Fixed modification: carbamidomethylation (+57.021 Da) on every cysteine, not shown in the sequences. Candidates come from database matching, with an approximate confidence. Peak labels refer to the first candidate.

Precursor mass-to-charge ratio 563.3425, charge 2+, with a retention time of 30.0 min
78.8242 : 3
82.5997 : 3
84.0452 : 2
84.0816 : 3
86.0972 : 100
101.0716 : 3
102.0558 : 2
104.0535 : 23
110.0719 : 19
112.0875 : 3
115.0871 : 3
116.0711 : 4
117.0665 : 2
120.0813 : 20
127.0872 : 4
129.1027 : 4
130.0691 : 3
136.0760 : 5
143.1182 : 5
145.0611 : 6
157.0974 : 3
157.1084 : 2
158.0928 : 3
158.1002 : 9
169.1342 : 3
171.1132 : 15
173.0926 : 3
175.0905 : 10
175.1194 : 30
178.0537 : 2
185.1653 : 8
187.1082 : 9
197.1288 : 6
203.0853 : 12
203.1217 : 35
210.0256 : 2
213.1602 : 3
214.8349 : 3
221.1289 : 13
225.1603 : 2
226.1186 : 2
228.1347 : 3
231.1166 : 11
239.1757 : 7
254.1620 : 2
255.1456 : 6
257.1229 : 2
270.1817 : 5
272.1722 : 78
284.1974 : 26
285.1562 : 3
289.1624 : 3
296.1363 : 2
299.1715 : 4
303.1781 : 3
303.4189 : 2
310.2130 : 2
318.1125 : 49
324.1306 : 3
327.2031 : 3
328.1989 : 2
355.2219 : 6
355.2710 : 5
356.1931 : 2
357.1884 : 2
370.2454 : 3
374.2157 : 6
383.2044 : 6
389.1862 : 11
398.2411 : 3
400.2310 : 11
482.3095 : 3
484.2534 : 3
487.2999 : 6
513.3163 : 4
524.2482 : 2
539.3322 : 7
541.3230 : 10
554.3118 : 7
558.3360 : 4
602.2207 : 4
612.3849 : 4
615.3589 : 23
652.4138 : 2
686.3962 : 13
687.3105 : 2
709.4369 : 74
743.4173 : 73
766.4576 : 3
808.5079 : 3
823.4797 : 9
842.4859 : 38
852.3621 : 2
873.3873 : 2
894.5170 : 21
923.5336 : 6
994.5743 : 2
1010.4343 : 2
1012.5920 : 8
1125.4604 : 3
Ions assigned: y1 175.1194; y2 303.1781; y3 374.2157; y4 487.2999; y5 558.3360; y6 615.3589; y7 686.3962; y8 743.4173; y9 842.4859; y11 1012.5920; b2 171.1132; b3 284.1974; y1-H2O 157.1084; y1-NH3 158.0928; y3-NH3 357.1884; a2 143.1182; internal-VGA 228.1347; internal-GAGA 257.1229; internal-GIV 270.1817; internal-VGAG 285.1562; internal-GIVG 327.2031; imm Q-NH3 84.0452; imm L/I 86.0972; imm Q 101.0716; imm R-NH3 112.0875
Best hit: IGIVGAGAIAQR (prob. 0.99)
Mods: none | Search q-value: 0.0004 | Source protein: Gfo/Idh/MocA family oxidoreductase (NITINOP_2416, A0A0S4KSF2) | Location: 6-17 | Species: Candidatus Nitrospira | Order taken from the database: none
Probably mixed in: MVAGGGLGPLPR, charge 2, m/z 562.82; its peaks: b2 231.1166; y2 272.1722; y4 482.3095; y5 539.3322; y6 652.4138; y7 709.4369; y8 766.4576; y9 823.4797; y10 894.5170

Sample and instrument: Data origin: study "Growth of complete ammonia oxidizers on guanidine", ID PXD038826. The specimen is from Candidatus Nitrospira inopinata. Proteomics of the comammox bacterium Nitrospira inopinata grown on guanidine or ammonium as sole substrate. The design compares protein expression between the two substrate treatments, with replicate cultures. Cleavage enzyme: trypsin. The spectra come from Q Exactive HF, and fragmentation was by HCD.